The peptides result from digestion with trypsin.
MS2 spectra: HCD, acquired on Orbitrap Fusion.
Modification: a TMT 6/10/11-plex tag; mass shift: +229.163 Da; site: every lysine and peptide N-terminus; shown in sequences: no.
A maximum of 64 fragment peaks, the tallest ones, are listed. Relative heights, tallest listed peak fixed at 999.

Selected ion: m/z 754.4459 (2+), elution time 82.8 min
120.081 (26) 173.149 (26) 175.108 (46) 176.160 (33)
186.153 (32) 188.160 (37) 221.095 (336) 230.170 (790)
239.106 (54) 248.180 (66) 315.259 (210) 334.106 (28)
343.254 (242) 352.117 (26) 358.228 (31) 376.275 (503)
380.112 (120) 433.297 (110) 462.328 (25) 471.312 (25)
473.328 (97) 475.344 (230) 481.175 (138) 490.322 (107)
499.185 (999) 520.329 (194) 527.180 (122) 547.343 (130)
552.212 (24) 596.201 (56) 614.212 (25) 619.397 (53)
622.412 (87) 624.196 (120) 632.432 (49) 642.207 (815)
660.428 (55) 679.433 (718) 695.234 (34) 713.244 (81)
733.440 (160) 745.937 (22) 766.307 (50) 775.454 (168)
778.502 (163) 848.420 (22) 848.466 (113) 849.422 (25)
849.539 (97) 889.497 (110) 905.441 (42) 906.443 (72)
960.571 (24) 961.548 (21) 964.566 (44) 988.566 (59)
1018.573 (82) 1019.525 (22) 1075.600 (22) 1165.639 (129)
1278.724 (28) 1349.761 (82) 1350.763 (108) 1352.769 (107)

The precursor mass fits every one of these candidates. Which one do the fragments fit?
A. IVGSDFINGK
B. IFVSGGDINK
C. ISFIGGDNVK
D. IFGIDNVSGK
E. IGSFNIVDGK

D, peptide IFGIDNVSGK. For the b and y ions, the match counts are 9 for A, 7 for B, 4 for C, 17 for D and 6 for E.

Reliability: 99%
Annotated peaks: 230.170: whole tag, 376.275: y(1), 343.254: b(1), 315.259: a(1), 520.329: y(3), 775.454: b(5), 733.440: y(5), 547.343: b(3), 1165.639: y(9), 848.466: y(6), 889.497: b(6), 433.297: y(2), 490.322: b(2), 1018.573: y(8), 988.566: b(7), 660.428: b(4), 619.397: y(4), 632.432: a(4), 120.081: immonium F, 462.328: a(2), 960.571: a(7), 1075.600: b(8), 745.937: precursor-NH3^2, 961.548: y(7)